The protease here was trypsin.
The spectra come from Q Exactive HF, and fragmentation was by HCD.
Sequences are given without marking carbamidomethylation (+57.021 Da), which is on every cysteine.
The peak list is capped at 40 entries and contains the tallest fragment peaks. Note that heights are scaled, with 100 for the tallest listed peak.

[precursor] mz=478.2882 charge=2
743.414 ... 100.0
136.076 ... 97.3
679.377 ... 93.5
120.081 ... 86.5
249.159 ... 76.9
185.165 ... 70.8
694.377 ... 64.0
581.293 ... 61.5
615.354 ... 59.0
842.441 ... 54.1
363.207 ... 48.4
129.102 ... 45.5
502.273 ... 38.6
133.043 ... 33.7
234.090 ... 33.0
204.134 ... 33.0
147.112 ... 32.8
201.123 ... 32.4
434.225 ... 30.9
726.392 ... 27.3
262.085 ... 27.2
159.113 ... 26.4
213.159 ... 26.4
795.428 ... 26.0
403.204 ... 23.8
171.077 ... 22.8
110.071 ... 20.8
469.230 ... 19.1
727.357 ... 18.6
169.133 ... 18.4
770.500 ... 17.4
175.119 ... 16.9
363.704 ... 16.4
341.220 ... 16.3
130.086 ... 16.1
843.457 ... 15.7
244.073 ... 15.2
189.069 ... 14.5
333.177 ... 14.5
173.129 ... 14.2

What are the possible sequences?
LVQLVNNR - 0.99

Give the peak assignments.
y1+ = 175.119; a2+ = 185.165; b2+ = 213.159; b3+ = 341.220; y3+ = 403.204; y4+ = 502.273; y5+ = 615.354; y6-NH3+ = 726.392; y6+ = 743.414

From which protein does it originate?
Nucleoporin 205 (nup205, A0A8D3CLA3), residues 1886 to 1893 (shared; other genes: 2).